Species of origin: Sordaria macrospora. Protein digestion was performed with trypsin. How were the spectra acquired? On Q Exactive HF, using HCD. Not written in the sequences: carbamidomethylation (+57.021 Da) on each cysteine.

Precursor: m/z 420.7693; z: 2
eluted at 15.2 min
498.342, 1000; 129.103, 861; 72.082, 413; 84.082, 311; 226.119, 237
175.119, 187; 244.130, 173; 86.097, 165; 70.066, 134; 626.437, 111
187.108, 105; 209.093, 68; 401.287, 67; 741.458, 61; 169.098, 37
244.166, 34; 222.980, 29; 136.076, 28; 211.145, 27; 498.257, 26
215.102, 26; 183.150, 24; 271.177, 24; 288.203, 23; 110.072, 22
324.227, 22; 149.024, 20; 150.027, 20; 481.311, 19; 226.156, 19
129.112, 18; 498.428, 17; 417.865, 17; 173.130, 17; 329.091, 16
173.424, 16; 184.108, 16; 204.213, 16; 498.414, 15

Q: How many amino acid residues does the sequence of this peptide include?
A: It contains 7 residues.

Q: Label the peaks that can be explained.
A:
y1	175.119
y2	288.203
y3	401.287
y4	498.342
y5	626.437
y6	741.458
b2	215.102
y2-NH3	271.177
y4-NH3	481.311
a2	187.108
internal PI-CO	183.150
internal PI	211.145
internal KP	226.156
internal DK	244.130
internal PIL	324.227
imm(P)	70.066
imm(V)	72.082
imm(K-NH3)	84.082
imm(L/I)	86.097
imm(R)	129.112

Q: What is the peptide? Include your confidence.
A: VDKPILR, probability 99%

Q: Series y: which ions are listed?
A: y1, y2, y3, y4, y5 and y6.

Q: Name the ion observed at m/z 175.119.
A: Peak at m/z 175.119, assigned y1: the last residue (R), charge 1+.

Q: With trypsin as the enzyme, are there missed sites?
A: There are none.

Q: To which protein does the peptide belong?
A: aspartyl aminopeptidase (SMACR_08078, A0A8S8ZSI8), residues 197 to 203.